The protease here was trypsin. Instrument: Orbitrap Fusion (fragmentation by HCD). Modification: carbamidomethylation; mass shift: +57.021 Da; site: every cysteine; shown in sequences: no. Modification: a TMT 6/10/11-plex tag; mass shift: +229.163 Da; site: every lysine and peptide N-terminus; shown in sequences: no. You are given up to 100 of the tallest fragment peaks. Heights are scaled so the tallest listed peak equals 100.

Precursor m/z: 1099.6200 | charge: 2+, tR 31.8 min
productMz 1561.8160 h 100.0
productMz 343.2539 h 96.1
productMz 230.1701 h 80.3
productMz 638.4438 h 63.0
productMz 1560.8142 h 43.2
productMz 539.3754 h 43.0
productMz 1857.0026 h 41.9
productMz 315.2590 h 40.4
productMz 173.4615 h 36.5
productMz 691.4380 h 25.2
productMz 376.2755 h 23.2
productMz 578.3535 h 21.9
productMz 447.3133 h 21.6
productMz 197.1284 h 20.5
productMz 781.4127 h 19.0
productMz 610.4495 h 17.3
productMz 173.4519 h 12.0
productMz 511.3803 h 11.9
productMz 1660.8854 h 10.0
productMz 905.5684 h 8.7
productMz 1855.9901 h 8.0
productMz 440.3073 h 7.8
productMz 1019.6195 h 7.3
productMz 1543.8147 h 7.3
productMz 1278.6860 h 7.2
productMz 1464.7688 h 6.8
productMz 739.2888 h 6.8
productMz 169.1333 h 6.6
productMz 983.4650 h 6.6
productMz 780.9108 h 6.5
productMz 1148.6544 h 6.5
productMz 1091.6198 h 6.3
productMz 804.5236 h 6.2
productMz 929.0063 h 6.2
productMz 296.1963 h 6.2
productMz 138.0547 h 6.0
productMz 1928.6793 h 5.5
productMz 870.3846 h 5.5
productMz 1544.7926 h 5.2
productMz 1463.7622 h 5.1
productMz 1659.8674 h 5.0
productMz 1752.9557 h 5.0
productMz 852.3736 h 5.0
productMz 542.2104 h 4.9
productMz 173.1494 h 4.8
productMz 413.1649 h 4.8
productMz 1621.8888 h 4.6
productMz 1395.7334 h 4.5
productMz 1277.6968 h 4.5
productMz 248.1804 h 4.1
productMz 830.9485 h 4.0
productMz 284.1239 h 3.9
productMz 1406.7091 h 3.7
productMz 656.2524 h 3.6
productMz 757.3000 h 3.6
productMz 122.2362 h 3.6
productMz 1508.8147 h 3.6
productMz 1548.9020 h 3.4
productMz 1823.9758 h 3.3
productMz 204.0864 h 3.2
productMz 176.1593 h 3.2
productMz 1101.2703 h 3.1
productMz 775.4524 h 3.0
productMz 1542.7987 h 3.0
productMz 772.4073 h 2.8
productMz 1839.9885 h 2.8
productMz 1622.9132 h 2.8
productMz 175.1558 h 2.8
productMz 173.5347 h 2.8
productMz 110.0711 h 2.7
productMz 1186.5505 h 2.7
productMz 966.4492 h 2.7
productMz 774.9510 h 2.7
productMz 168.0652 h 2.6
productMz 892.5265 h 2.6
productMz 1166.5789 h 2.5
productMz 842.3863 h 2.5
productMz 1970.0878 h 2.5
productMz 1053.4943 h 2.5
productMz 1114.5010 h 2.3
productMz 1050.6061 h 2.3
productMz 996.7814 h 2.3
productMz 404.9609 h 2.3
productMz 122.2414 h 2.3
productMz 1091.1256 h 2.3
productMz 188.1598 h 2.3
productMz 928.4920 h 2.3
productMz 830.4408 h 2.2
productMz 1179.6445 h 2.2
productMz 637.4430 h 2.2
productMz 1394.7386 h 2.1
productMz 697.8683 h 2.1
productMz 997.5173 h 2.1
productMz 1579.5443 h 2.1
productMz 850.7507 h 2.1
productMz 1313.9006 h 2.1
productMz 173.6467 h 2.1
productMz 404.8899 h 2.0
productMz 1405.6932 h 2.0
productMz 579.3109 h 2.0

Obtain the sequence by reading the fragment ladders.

The neutral mass calculated from the precursor m/z 1099.6200 and charge 2+ is 2197.225 Da.

y series | from C-terminus | start H2O + H+ (19.018):
y1 376.2755: +357.2577 = K(+229.16)
y2 447.3133: +71.0378 = A
y3 578.3535: +131.0402 = M
y4 691.4380: +113.0845 = L/I
y5 804.5236: +113.0856 = L/I
y6 905.5684: +101.0448 = T
y7 1019.6195: +114.0511 = N
y8 1148.6544: +129.0349 = E
y9 1277.6968: +129.0424 = E
y? 1463.7622: +186.0654 = possibly W, or A + D, or E + G (order not shown)
y? 1560.8142: +97.0520 = P
y? 1855.9901: +295.1759 = a gap, left open
End of the y ladder to MH+: 342.24 = L/I with the terminal +229.16

From the N-terminus, the b series, with one proton (1.007) as its origin:
b1 343.2539: +342.2466 = L/I with the terminal +229.16
b2 440.3073: +97.0534 = P
b3 539.3754: +99.0681 = V
b4 638.4438: +99.0684 = V
b? 1050.6061: +412.1623 = a gap, left open
b? 1179.6445: +129.0384 = E
b? 1394.7386: +215.0941 = possibly N + T, or Q + S (order not shown)

So far the sequence reads LPVVP(186.0654 Da)EENTLLMAK, with masses in place of the unread parts. I and L are not distinguished.

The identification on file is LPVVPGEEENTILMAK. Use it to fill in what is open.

186.0654: GE, 186.064 by calculation
Calculated mass 2197.243 Da; observed 2197.225 Da.

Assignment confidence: 90%
Peaks accounted for: 169.1333 (internal PV-CO), 197.1284 (internal PV), 230.1701 (intact tag), 284.1239 (internal PGE), 296.1963 (internal PVV), 315.2590 (a1), 343.2539 (b1), 376.2755 (y1), 413.1649 (internal PGEE), 440.3073 (b2), 447.3133 (y2), 511.3803 (a3), 539.3754 (b3), 542.2104 (internal PGEEE), 578.3535 (y3), 579.3109 (internal PVVPGE), 610.4495 (a4), 638.4438 (b4), 656.2524 (internal PGEEEN), 691.4380 (y4), 780.9108 (y12(2+)), 804.5236 (y5), 830.4408 (y13(2+)), 830.9485 (y13(2+) isotope), 905.5684 (y6), 1019.6195 (y7), 1050.6061 (b8), 1091.1256 (prec-NH3(2+)), 1148.6544 (y8), 1179.6445 (b9), 1277.6968 (y9), 1394.7386 (b11), 1463.7622 (y11), 1464.7688 (y11 isotope), 1542.7987 (y12-H2O), 1560.8142 (y12), 1855.9901 (y15)